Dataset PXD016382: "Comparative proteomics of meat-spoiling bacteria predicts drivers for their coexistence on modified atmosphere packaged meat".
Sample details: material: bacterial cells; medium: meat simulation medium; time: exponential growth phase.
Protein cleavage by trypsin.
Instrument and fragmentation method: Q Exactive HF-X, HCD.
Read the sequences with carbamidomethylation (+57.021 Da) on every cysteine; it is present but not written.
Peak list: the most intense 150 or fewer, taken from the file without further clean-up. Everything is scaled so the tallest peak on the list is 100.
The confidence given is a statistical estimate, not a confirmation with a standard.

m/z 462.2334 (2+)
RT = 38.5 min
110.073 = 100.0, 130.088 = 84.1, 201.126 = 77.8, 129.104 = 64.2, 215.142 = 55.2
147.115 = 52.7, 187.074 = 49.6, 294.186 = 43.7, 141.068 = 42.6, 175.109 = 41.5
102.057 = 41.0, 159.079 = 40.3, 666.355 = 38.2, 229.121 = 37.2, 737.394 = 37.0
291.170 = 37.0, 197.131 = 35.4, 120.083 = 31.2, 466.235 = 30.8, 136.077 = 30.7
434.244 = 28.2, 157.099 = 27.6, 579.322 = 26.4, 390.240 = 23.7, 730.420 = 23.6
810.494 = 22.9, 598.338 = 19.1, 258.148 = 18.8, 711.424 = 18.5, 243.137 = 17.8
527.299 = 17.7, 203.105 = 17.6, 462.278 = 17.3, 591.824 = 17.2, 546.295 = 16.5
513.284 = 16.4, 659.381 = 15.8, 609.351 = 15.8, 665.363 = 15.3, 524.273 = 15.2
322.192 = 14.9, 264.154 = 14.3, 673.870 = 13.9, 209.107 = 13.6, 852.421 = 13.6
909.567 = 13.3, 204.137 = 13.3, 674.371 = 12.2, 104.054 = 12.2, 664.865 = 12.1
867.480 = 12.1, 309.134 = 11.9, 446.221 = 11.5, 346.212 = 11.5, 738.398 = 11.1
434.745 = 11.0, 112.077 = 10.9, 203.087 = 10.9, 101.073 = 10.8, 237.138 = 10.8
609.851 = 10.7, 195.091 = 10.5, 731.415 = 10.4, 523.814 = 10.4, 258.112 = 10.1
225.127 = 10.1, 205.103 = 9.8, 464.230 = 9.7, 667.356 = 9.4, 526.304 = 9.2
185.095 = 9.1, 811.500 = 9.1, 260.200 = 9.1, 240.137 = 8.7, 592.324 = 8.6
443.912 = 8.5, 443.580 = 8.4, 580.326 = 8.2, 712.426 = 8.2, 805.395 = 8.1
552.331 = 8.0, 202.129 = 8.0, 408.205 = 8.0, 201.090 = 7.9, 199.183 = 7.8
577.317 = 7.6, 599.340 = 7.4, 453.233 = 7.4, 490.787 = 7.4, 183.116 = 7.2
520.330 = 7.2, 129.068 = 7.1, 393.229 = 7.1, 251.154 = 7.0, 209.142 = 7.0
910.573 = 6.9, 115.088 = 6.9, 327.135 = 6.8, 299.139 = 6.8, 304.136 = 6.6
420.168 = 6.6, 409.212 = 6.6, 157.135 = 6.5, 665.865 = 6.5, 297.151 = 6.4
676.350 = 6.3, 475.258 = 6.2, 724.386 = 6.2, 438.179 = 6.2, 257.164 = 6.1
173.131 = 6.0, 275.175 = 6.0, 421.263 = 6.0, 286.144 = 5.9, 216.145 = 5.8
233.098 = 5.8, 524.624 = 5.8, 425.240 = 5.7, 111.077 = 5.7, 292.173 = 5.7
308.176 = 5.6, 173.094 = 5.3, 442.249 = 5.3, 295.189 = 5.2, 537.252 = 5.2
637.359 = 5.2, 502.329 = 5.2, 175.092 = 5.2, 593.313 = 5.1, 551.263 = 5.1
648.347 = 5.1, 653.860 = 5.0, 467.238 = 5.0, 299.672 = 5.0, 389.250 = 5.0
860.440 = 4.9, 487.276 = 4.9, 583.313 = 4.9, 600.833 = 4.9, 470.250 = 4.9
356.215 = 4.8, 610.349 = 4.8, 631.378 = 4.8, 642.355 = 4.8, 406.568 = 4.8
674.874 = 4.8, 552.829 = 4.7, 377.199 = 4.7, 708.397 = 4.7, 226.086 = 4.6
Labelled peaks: 120.083 -> imm F; 129.104 -> y1-H2O; 130.088 -> y1-NH3; 147.115 -> y1; 159.079 -> a2; 187.074 -> b2; 240.137 -> SLG-H2O internal; 258.112 -> b3; 258.148 -> SLG internal; 286.144 -> LGD internal; 294.186 -> y2; 295.189 -> y2 isotope; 327.135 -> b4-H2O; 453.233 -> precursor-H2O++; 466.235 -> y4; 467.238 -> y4 isotope; 579.322 -> y5; 580.326 -> y5 isotope; 648.347 -> y6-H2O; 666.355 -> y6; 667.356 -> y6 isotope; 737.394 -> y7; 738.398 -> y7 isotope; 852.421 -> y8
Proposed peptide: ADASLGDFK [99%]
Chemical formula: C40H62N10O15
Bonds covered: 7 of 8
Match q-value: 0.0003
Source protein: S41 family peptidase (RAK27_17835, A0AAW9JUJ5)
Position in protein: 302-310
Organism: Carnobacterium maltaromaticum
Residues the ladder does not order: G6-D7
Probable second peptide in the scan: TTMALHAIAEAQK (3+), giving 203.105 -> b2; 275.175 -> y2; 346.212 -> y3; 475.258 -> y4; 546.295 -> y5; 659.381 -> y6; 730.420 -> y7; 867.480 -> y8